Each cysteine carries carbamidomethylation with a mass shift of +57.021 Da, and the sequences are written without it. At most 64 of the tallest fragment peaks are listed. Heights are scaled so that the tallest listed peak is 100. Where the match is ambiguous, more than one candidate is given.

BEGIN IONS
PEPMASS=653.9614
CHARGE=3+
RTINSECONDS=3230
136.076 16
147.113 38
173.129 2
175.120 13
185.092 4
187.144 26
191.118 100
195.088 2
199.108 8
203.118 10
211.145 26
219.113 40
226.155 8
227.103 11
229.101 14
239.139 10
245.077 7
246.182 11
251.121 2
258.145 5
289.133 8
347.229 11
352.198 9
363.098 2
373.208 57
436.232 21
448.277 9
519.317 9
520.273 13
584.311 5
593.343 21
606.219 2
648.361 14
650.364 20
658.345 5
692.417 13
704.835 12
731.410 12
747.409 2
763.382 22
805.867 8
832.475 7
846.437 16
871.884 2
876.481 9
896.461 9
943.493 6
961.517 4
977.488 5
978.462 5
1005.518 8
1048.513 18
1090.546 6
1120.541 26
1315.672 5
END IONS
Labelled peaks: {"y1": 147.113, "a2": 191.118, "b2": 219.113, "int. DE": 245.077, "y2": 246.182, "int. CK": 289.133, "y3": 347.229, "int. SDC": 363.098, "int. ATTV": 373.208, "y4": 448.277, "y5": 519.317, "y6": 648.361, "y12(2+)": 704.835, "y7": 763.382, "y14(2+)": 805.867, "y8": 876.481, "y9": 1005.518, "y10": 1120.541}
Putative IDs:
1) AFMSDCKDELDEATTVK [99%]
Mods: only the fixed ones | Molecular formula: C81H130N20O32S2 | Theoretical neutral mass: 1958.8601 Da | Backbone bonds with an ion: 13 of 16 | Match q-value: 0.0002 | Residues the ladder does not order: A1-F2, S4-D5, C6-K7

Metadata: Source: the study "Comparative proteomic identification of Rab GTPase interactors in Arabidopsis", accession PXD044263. The origin of the sample is Arabidopsis thaliana. Experimental condition: strain: Col-0; material: roots; treatment: naphthyl acetic acid; dose: 5 µM; time: 3 days after treatment (17 days growth); medium: 0.3x Murashige and Skoog, 1% sucrose, liquid; extract: anti-GFP co-immunoprecipitation of crosslinked microsomes. Proteins were digested with trypsin. Source instrument: Q Exactive.